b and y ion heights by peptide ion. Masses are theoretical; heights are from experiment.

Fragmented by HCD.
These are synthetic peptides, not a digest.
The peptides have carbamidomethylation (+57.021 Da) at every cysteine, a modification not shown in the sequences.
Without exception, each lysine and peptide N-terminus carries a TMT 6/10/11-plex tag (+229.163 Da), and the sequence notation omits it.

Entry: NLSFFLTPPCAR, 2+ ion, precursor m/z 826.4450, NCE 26
'175.1190': 0.180 = y1
'246.1561': 0.060 = y2
'344.2131': 0.340 = b1
'457.2972': 0.470 = b2
'503.2395': 0.070 = y4
'544.3292': 0.280 = b3
'600.2922': 0.970 = y5
'691.3976': 0.380 = b4
'701.3399': 0.380 = y6
'814.4240': 0.260 = y7
'838.4661': 0.290 = b5
'951.5501': 0.410 = b6
'961.4924': 0.430 = y8
'1052.5978': 1.000 = b7
'1108.5608': 0.290 = y9
'1195.5929': 0.390 = y10
'1308.6769': 0.220 = y11
'1477.7711': 0.120 = b11

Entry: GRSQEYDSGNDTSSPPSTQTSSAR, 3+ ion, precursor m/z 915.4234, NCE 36
'175.1190': 0.070 = y1
'222.1500': 0.020 = b2²⁺
'246.1561': 0.020 = y2
'265.6660': 0.010 = b3²⁺
'329.6953': 0.010 = b4²⁺
'333.1881': 0.020 = y3
'394.2166': 0.090 = b5²⁺
'420.2201': 0.050 = y4
'443.2928': 0.010 = b2
'467.7331': 0.150 = y9²⁺
'475.7483': 0.040 = b6²⁺
'516.2595': 0.840 = y10²⁺
'521.2678': 0.080 = y5
'533.2618': 0.850 = b7²⁺
'559.7755': 0.030 = y11²⁺
'576.7778': 0.050 = b8²⁺
'605.2885': 0.050 = b9²⁺
'649.3264': 0.070 = y6
'658.3834': 0.010 = b4
'662.3100': 0.150 = b10²⁺
'719.8234': 1.000 = b11²⁺
'750.3741': 0.100 = y7
'768.3502': 0.010 = y15²⁺
'770.3473': 0.240 = b12²⁺
'813.8633': 0.260 = b13²⁺
'837.4061': 0.150 = y8
'857.3793': 0.280 = b14²⁺
'934.4589': 0.690 = y9
'950.4893': 0.030 = b6
'954.4321': 0.010 = b16²⁺
'997.9481': 0.020 = b17²⁺
'1031.5116': 1.000 = y10
'1048.4719': 0.070 = b18²⁺
'1065.5162': 0.150 = b7
'1112.5012': 0.010 = b19²⁺
'1118.5437': 0.260 = y11
'1152.5483': 0.020 = b8
'1205.5757': 0.250 = y12
'1209.5697': 0.040 = b9
'1285.5757': 0.040 = b23²⁺
'1306.6233': 0.260 = y13
'1323.6127': 0.030 = b10
'1421.6503': 0.050 = y14
'1438.6396': 0.090 = b11
'1539.6873': 0.020 = b12
'1592.7147': 0.020 = y16
'1626.7194': 0.020 = b13
'1679.7467': 0.080 = y17
'1713.7513': 0.040 = b14

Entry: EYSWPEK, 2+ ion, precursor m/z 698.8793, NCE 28
'359.2128': 0.410 = b1
'376.2757': 0.330 = y1
'505.3183': 0.040 = y2
'522.2761': 0.240 = b2
'602.3711': 1.000 = y3
'609.3082': 0.350 = b3
'788.4504': 0.190 = y4
'795.3875': 0.430 = b4
'875.4824': 0.190 = y5
'1021.4828': 0.120 = b6
'1038.5458': 0.170 = y6

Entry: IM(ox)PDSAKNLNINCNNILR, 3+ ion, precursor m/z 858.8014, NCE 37
'175.1190': 0.750 = y1
'288.2030': 0.160 = y2
'343.2543': 1.000 = b1
'401.2871': 0.080 = y3
'490.2897': 0.200 = b2
'515.3300': 0.040 = y4
'609.3519': 0.070 = b7²⁺
'629.3729': 0.110 = y5
'666.3733': 0.110 = b8²⁺
'702.3694': 0.160 = b4
'722.9153': 0.080 = b9²⁺
'779.9368': 0.180 = b10²⁺
'789.4014': 0.110 = y6
'836.4788': 0.060 = b11²⁺
'857.9828': 0.150 = y12²⁺
'893.5003': 0.200 = y13²⁺
'903.4465': 0.320 = y7
'937.0174': 0.650 = y14²⁺
'973.5156': 0.050 = b13²⁺
'1016.5306': 0.170 = y8
'1043.0573': 0.420 = y16²⁺
'1087.5586': 0.060 = b15²⁺
'1130.5735': 0.240 = y9
'1243.6576': 0.090 = y10
'1357.7004': 0.120 = y11

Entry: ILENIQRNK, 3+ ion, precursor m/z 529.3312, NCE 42
'323.7135': 0.051 = y3²⁺
'343.2543': 0.646 = b1
'376.2757': 0.434 = y1
'387.7428': 0.051 = y4²⁺
'444.2849': 0.051 = y5²⁺
'456.3383': 0.545 = b2
'490.3187': 0.586 = y2
'501.3063': 0.354 = y6²⁺
'548.8375': 0.141 = b7²⁺
'565.8276': 0.111 = y7²⁺
'585.3809': 0.707 = b3
'605.8589': 0.061 = b8²⁺
'622.3696': 0.465 = y8²⁺
'646.4198': 0.030 = y3
'699.4238': 1.000 = b4
'774.4783': 0.030 = y4
'812.5079': 0.162 = b5
'887.5624': 0.020 = y5
'940.5665': 0.071 = b6
'1001.6053': 0.051 = y6
'1130.6479': 0.051 = y7
'1243.7321': 0.040 = y8

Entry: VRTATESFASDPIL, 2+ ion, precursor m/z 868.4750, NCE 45
'132.1019': 0.050 = y1
'245.1860': 0.370 = y2
'329.2386': 0.640 = b1
'342.2387': 0.140 = y3
'485.3397': 0.300 = b2
'487.7770': 1.000 = b7²⁺
'561.3113': 0.600 = b8²⁺
'586.3874': 0.100 = b3
'596.8298': 0.330 = b9²⁺
'657.4245': 0.090 = b4
'697.8593': 0.190 = b11²⁺
'758.4722': 0.110 = b5
'887.5148': 0.430 = b6
'974.5468': 0.440 = b7
'1121.6152': 0.160 = b8
'1192.6523': 0.070 = b9
'1279.6843': 0.050 = b10
'1394.7113': 0.190 = b11

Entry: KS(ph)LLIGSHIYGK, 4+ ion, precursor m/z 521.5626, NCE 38
'294.2177': 0.020 = b1²⁺
'298.6839': 0.010 = y3²⁺
'376.2757': 0.070 = y1
'377.7169': 0.040 = b2²⁺
'423.7554': 0.020 = y5²⁺
'433.2972': 0.430 = y2
'443.9413': 0.040 = y10³⁺
'458.9352': 0.130 = b8³⁺
'490.8009': 0.090 = b4²⁺
'496.6299': 0.030 = b9³⁺
'547.3430': 0.080 = b5²⁺
'552.3242': 0.010 = y8²⁺
'575.8537': 0.070 = b6²⁺
'596.3605': 1.000 = y3
'619.3697': 0.130 = b7²⁺
'665.4082': 0.030 = y10²⁺
'687.8992': 0.070 = b8²⁺
'709.4446': 0.150 = y4

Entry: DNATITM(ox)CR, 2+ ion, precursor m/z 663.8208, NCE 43
'175.1190': 0.839 = y1
'335.1496': 0.323 = y2
'345.1971': 0.774 = b1
'459.2401': 0.387 = b2
'530.2772': 0.516 = b3
'631.3249': 1.000 = b4
'744.4089': 0.290 = b5
'845.4566': 0.129 = b6

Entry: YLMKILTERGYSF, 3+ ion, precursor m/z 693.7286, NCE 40
'166.0863': 1.000 = y1
'253.1183': 0.530 = y2
'393.2336': 0.950 = b1
'497.8116': 0.790 = b4²⁺
'506.3176': 0.740 = b2
'554.3536': 0.980 = b5²⁺
'610.8957': 0.720 = b6²⁺
'629.3042': 0.330 = y5
'637.3581': 0.420 = b3
'661.4196': 0.620 = b7²⁺
'721.9139': 0.180 = y10²⁺
'725.9409': 0.470 = b8²⁺
'787.4341': 0.460 = y11²⁺
'843.9761': 0.690 = y12²⁺
'859.3945': 0.390 = y7
'972.4785': 0.440 = y8

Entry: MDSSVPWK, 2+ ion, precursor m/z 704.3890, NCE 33
'361.2107': 0.130 = b1
'376.2757': 0.250 = y1
'476.2376': 0.380 = b2
'562.3550': 0.050 = y2
'563.2697': 0.070 = b3
'650.3017': 0.320 = b4
'659.4078': 1.000 = y3
'749.3701': 0.550 = b5
'758.4763': 0.070 = y4
'845.5082': 0.040 = y5
'932.5403': 0.140 = y6
'1032.5022': 0.030 = b7
'1047.5673': 0.050 = y7

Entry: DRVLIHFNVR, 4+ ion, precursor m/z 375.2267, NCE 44
'175.1190': 0.570 = y1
'251.1528': 1.000 = b2²⁺
'274.1874': 0.180 = y2
'300.6870': 0.290 = b3²⁺
'336.6824': 0.050 = y5²⁺
'345.1971': 0.170 = b1
'357.2290': 0.380 = b4²⁺
'388.2303': 0.340 = y3
'413.7710': 0.080 = b5²⁺
'482.3005': 0.040 = b6²⁺
'501.2982': 0.090 = b2
'535.2987': 0.260 = y4
'600.3667': 0.050 = b3
'672.3576': 0.040 = y5
'713.4507': 0.130 = b4
'826.5348': 0.040 = b5

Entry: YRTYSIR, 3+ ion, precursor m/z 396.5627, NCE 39
'175.1190': 1.000 = y1
'269.6528': 0.010 = y4²⁺
'275.1710': 0.210 = b2²⁺
'288.2030': 0.180 = y2
'320.1767': 0.010 = y5²⁺
'325.6948': 0.090 = b3²⁺
'375.2350': 0.850 = y3
'393.2336': 0.400 = b1
'398.2272': 0.080 = y6²⁺
'407.2265': 0.130 = b4²⁺
'450.7425': 0.340 = b5²⁺
'507.2845': 0.080 = b6²⁺
'538.2984': 0.340 = y4
'639.3461': 0.210 = y5
'813.4457': 0.010 = b4
'900.4777': 0.020 = b5

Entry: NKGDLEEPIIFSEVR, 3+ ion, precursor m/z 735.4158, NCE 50
'175.1190': 0.820 = y1
'274.1874': 0.630 = y2
'344.2131': 0.200 = b1
'351.2392': 0.030 = b2²⁺
'379.7499': 0.040 = b3²⁺
'437.2634': 1.000 = b4²⁺
'490.2620': 0.090 = y4
'493.8054': 0.110 = b5²⁺
'558.3267': 0.310 = b6²⁺
'622.8480': 0.180 = b7²⁺
'637.3304': 0.120 = y5
'671.3744': 0.110 = b8²⁺
'750.4145': 0.090 = y6
'863.4985': 0.030 = y7
'873.5194': 0.210 = b4
'960.5513': 0.150 = y8
'986.6035': 0.030 = b5
'1089.5939': 0.050 = y9
'1115.6461': 0.040 = b6
'1244.6887': 0.030 = b7

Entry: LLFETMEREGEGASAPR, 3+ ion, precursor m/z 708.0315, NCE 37
'175.1190': 0.528 = y1
'251.1426': 0.022 = y5²⁺
'272.1717': 0.360 = y2
'343.2088': 0.146 = y3
'343.2543': 0.697 = b1
'430.2408': 0.191 = y4
'456.3383': 0.483 = b2
'501.2780': 0.079 = y5
'515.2573': 0.573 = y10²⁺
'558.2994': 0.708 = y6
'579.7785': 0.067 = y11²⁺
'603.4067': 0.326 = b3
'625.3442': 0.180 = b8²⁺
'645.2988': 0.067 = y12²⁺
'689.8655': 0.090 = b9²⁺
'695.8226': 0.629 = y13²⁺
'718.3763': 0.045 = b10²⁺
'732.4493': 0.562 = b4
'744.3635': 0.517 = y8
'760.3439': 0.135 = y14²⁺
'782.8976': 0.247 = b11²⁺
'811.4083': 0.169 = b12²⁺
'833.4970': 0.360 = b5
'833.8781': 0.315 = y15²⁺
'846.9269': 0.214 = b13²⁺
'873.4061': 0.360 = y9
'890.4202': 1.000 = y16²⁺
'925.9614': 0.214 = b15²⁺
'964.5375': 0.112 = b6
'974.4878': 0.214 = b16²⁺
'1093.5801': 0.090 = b7